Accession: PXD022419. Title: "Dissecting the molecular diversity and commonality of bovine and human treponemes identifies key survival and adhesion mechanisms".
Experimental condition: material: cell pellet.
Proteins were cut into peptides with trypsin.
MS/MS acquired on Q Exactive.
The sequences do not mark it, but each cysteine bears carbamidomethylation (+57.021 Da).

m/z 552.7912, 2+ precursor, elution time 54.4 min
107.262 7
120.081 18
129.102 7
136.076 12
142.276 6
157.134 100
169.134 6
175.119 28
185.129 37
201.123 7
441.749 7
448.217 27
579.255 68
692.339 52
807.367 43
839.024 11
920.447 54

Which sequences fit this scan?
AILDIMGSER - 99%

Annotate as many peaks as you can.
a(2) = 157.134, y(1) = 175.119, b(2) = 185.129, y(4) = 448.217, y(5) = 579.255, y(6) = 692.339, y(7) = 807.367, y(8) = 920.447

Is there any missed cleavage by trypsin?
Missed cleavages: none.

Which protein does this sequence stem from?
Protein HflK (HMPREF9195_02293, A0AA87TE12, Treponema medium), residues 150 to 159.

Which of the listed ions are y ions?
y1, y4, y5, y6, y7 and y8.